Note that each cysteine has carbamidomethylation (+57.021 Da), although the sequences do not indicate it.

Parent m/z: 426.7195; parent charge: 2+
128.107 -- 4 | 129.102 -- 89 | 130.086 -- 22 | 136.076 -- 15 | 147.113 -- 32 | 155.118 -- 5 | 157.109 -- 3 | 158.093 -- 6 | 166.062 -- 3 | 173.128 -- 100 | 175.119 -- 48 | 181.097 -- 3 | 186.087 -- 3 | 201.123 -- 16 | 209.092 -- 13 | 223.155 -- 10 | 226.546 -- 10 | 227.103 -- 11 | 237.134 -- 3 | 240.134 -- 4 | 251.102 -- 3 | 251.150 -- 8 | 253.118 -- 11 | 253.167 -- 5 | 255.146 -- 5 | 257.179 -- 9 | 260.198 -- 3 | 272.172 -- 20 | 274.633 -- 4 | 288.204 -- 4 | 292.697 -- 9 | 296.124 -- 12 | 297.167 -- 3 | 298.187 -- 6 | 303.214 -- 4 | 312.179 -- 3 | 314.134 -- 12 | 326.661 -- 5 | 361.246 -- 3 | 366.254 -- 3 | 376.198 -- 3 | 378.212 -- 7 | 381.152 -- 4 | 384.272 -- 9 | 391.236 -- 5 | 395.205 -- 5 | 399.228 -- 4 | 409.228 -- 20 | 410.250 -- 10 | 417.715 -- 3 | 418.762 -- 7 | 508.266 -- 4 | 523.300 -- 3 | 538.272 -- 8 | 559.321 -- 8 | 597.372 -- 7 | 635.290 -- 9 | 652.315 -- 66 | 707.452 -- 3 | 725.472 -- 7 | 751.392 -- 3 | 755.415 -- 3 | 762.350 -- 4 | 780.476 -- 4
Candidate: TVNEHPR, 0.99
Modified residues: none | Molecular formula: C35H57N13O12 | Precursor error: -0.6 ppm | Explained intensity: 43% | Bonds covered: 6 of 6 | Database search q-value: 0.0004 | Observed mass: 851.424 Da | Order taken from the database: none
Fragment annotation:
128.107 -- 4 [unassigned] | 129.102 -- 89 [unassigned] | 130.086 -- 22 [unassigned] | 136.076 -- 15 [unassigned] | 147.113 -- 32 [unassigned] | 155.118 -- 5 [unassigned] | 157.109 -- 3 [y1-18] | 158.093 -- 6 [y1-17] | 166.062 -- 3 [unassigned] | 173.128 -- 100 [a2] | 175.119 -- 48 [y1] | 181.097 -- 3 [unassigned] | 186.087 -- 3 [unassigned] | 201.123 -- 16 [b2] | 209.092 -- 13 [unassigned] | 223.155 -- 10 [unassigned] | 226.546 -- 10 [unassigned] | 227.103 -- 11 [unassigned] | 237.134 -- 3 [unassigned] | 240.134 -- 4 [unassigned] | 251.102 -- 3 [unassigned] | 251.150 -- 8 [unassigned] | 253.118 -- 11 [unassigned] | 253.167 -- 5 [unassigned] | 255.146 -- 5 [y2-17] | 257.179 -- 9 [unassigned] | 260.198 -- 3 [unassigned] | 272.172 -- 20 [y2] | 274.633 -- 4 [unassigned] | 288.204 -- 4 [unassigned] | 292.697 -- 9 [unassigned] | 296.124 -- 12 [unassigned] | 297.167 -- 3 [unassigned] | 298.187 -- 6 [unassigned] | 303.214 -- 4 [unassigned] | 312.179 -- 3 [unassigned] | 314.134 -- 12 [unassigned] | 326.661 -- 5 [y5^2] | 361.246 -- 3 [unassigned] | 366.254 -- 3 [unassigned] | 376.198 -- 3 [y6^2] | 378.212 -- 7 [unassigned] | 381.152 -- 4 [int(NEH)] | 384.272 -- 9 [unassigned] | 391.236 -- 5 [unassigned] | 395.205 -- 5 [unassigned] | 399.228 -- 4 [unassigned] | 409.228 -- 20 [y3] | 410.250 -- 10 [unassigned] | 417.715 -- 3 [parent-18^2] | 418.762 -- 7 [unassigned] | 508.266 -- 4 [unassigned] | 523.300 -- 3 [unassigned] | 538.272 -- 8 [y4] | 559.321 -- 8 [unassigned] | 597.372 -- 7 [unassigned] | 635.290 -- 9 [y5-17] | 652.315 -- 66 [y5] | 707.452 -- 3 [unassigned] | 725.472 -- 7 [unassigned] | 751.392 -- 3 [unassigned] | 755.415 -- 3 [unassigned] | 762.350 -- 4 [unassigned] | 780.476 -- 4 [unassigned]

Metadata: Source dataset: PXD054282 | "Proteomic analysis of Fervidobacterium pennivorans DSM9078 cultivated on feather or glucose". Sample source (organism): Fervidobacterium pennivorans DSM 9078. Experimental condition: strain: DSM 9078; genome: CP003260. Digested with trypsin. MS/MS acquired on Orbitrap Exploris 480.